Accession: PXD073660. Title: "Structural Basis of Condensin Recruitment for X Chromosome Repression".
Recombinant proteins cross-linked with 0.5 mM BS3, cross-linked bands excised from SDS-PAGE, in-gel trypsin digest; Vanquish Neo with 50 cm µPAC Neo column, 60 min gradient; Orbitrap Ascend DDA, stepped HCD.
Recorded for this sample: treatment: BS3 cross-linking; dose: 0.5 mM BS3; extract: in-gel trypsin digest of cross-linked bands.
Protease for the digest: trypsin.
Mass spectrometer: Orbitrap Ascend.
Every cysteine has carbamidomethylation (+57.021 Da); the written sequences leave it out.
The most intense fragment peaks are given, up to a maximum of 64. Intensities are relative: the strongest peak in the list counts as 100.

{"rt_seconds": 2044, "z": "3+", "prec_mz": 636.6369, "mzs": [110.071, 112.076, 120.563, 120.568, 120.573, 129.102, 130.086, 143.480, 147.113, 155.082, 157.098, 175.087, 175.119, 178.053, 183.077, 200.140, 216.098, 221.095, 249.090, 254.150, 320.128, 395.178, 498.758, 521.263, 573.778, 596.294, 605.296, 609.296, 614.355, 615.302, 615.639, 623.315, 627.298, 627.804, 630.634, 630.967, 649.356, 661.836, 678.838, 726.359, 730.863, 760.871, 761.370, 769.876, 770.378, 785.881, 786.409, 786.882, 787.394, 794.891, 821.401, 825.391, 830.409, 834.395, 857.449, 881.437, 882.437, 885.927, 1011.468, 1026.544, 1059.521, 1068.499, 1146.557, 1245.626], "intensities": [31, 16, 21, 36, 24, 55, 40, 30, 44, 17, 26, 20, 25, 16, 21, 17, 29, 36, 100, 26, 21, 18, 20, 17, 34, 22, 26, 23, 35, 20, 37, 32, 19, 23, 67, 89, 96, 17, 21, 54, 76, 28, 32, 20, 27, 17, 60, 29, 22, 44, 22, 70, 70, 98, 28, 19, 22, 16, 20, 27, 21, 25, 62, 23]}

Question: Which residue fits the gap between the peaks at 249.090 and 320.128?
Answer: The peaks are 71.038 apart, matching alanine (A) with residue mass 71.037.

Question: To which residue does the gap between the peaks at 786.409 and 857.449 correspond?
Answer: The separation is 71.040, consistent with alanine (A) at residue mass 71.037.

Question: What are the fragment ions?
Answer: 110.071 is imm H, 129.102 is y1-H2O, 130.086 is y1-NH3, 147.113 is y1, 216.098 is int. QS, 221.095 is a2, 249.090 is b2, 320.128 is b3, 521.263 is y8-H2O 2+, 573.778 is y9 2+, 615.302 is precursor-CH4SO 3+, 615.639 is precursor-CH4SO 3+ 13C, 623.315 is y10 2+, 630.634 is precursor-H2O 3+, 630.967 is precursor-NH3 3+, 649.356 is y5, 678.838 is y11-NH3 2+, 730.863 is y12 2+, 785.881 is y13-H2O 2+, 786.409 is y6, 794.891 is y13 2+, 821.401 is y14-H2O 2+, 830.409 is y14 2+, 857.449 is y7, 1059.521 is y8, 1146.557 is y9, 1245.626 is y10

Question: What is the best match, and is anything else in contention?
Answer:
1. M(ox)TAQSQVSW(ox)AHPEYIK 90%

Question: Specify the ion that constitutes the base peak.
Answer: The peak at m/z 249.090 is b2: the first 2 residues (MT), charge 1+.